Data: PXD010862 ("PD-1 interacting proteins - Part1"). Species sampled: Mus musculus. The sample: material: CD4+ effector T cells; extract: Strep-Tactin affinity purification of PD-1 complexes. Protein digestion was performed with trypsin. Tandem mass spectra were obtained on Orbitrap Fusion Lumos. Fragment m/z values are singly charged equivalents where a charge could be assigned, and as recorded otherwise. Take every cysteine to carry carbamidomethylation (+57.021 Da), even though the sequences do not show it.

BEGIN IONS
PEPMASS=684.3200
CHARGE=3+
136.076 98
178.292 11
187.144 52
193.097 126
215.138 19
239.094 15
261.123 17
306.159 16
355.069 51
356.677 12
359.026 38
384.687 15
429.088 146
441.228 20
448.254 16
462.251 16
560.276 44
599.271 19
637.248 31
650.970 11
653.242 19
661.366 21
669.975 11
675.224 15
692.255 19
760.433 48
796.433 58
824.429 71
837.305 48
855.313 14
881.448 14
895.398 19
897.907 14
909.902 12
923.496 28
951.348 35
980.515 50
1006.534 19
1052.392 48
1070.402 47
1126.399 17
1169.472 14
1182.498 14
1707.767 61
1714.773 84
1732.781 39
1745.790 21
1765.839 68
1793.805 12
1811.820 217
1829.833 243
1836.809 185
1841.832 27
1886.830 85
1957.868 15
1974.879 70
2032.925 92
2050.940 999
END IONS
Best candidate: no confident match
Precursor neutral mass: 2049.938 Da